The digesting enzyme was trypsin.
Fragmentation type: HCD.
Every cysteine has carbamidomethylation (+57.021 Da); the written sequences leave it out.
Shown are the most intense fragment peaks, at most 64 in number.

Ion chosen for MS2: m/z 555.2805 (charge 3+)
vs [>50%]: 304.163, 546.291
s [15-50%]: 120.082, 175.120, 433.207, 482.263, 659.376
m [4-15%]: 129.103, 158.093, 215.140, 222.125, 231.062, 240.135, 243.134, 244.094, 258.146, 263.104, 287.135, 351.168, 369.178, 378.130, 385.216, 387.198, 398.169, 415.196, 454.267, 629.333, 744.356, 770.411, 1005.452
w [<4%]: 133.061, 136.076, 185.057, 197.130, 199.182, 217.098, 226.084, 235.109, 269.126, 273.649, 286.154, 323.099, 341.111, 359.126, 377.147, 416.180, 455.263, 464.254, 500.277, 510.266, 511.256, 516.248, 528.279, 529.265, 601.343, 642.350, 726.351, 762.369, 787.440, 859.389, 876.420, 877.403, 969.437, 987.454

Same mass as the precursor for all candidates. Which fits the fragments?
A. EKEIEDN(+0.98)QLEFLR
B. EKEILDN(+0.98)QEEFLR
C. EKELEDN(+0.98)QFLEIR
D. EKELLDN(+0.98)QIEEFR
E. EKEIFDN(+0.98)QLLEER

Choice E (EKEIFDN(+0.98)QLLEER). b and y ions matched: 3 for A, 3 for B, 3 for C, 3 for D and 12 for E.

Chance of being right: 0.95
Peak assignments:
120.082: imm(F)
158.093: y1-17
175.120: y1
215.140: internal EI-28
231.062: internal DN(+0.98)
235.109: internal FD-28
240.135: b2-18
243.134: internal EI
244.094: internal N(+0.98)Q
258.146: b2
263.104: internal FD
273.649: y4^2
286.154: y2-18
287.135: y2-17
304.163: y2
369.178: b3-18
378.130: internal FDN(+0.98)
385.216: y6-18^2
415.196: y3-18
416.180: y3-17
433.207: y3
482.263: b4-18
500.277: b4
528.279: y4-18
529.265: y4-17
546.291: y4
629.333: b5-18
642.350: y5-17
659.376: y5
744.356: b6-18
762.369: b6
770.411: y6-17
787.440: y6
859.389: b7-18
877.403: b7
987.454: b8-18
1005.452: b8